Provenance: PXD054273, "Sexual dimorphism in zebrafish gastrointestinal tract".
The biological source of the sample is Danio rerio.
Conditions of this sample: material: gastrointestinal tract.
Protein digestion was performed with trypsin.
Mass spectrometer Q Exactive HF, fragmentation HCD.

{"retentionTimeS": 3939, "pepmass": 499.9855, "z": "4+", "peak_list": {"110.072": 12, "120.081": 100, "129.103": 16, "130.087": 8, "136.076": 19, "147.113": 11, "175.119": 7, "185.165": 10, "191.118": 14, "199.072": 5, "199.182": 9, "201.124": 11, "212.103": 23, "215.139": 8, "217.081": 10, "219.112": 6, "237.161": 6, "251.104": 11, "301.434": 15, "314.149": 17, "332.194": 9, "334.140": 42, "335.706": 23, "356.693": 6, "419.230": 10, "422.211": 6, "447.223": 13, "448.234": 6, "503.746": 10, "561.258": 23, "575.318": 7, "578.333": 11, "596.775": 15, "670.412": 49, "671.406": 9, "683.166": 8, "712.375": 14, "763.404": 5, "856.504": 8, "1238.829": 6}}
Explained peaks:
ion	m/z
y1+ +K	147.113
y3+ +GQ	332.194
y5+ +DK	575.318
y6+ +H	712.375
y6++	356.693
y7++ +M	422.211
y8++ +Y	503.746
y9++ +D	561.258
y10++ +A	596.775
b2+ +FA	219.112
b3+ +D	334.140
b4+ +L	447.223
y1-H2O+	129.103
y1-NH3+	130.087
a2+	191.118
a4+	419.230
internal-PN	212.103
immonium H	110.072
immonium F	120.081
immonium Y	136.076
Likeliest peptide: FADLPNFADYMHDKGQK
Confidence in the match: 99%
PTMs: none | Chemical formula: C90H129N23O27S | Theoretical neutral mass: 1995.9149 Da | Precursor mass error: -1.0 ppm | Bonds covered: 11 of 16 | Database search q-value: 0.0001 | From protein: Sucrase-isomaltase, intestinal (si, A0AC58HWA7) | Position in protein: 393-409 | Species: Danio rerio | Precursor neutral mass: 1995.913 Da | Stretches of unproven order: F1-A2, P5-F7, D13-K14, G15-Q16